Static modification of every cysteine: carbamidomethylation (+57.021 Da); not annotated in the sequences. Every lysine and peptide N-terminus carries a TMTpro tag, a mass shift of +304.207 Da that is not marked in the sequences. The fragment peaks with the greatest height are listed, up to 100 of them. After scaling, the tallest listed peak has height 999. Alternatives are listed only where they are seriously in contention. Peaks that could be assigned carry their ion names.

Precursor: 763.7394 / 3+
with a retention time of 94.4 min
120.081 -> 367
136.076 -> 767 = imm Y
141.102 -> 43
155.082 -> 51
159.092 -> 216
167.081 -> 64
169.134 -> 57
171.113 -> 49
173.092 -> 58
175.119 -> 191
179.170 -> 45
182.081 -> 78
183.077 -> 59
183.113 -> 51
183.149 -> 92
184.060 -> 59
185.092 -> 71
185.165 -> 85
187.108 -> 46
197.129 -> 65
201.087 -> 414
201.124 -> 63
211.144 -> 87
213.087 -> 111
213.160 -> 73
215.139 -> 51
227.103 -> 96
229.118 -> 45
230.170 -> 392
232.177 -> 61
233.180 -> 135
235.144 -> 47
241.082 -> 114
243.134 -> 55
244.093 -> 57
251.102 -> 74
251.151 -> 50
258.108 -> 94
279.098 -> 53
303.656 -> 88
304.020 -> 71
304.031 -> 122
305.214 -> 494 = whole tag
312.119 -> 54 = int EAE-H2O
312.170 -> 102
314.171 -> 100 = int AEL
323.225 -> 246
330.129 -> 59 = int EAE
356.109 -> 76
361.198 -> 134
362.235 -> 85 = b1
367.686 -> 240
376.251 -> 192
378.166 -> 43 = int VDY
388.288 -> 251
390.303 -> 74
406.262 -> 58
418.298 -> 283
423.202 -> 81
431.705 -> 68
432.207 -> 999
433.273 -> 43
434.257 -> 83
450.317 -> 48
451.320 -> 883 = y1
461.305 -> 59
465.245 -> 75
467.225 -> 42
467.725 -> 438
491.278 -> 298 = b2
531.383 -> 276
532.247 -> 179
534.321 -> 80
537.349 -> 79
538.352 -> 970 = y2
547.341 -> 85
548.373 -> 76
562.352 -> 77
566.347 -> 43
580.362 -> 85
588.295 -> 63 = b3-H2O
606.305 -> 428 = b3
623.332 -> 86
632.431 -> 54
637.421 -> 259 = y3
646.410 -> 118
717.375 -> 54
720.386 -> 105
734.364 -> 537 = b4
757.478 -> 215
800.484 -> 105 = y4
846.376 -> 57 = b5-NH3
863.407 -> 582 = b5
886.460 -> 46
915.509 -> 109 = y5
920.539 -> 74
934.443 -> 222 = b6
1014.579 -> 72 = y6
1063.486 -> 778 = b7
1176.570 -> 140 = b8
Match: GEDQEAELVVDYVSK (very high)
Modifications: only the fixed ones; Chemical formula: C88[13C]14H163N19[15N]4O35; Calculated mass: 2288.2033 Da; Mass error: -3.0 ppm; Intensity explained: 43%; Backbone bonds with an ion: 14 of 14; Order not fixed by the main ion series: none

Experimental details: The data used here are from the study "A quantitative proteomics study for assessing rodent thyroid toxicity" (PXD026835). Biological source: Rattus norvegicus. Conditions of this sample: strain: Wistar (RjHan:WI), male; material: liver; fraction: 2. Digested with trypsin. Fragmentation was carried out by HCD, with Q Exactive HF as the instrument.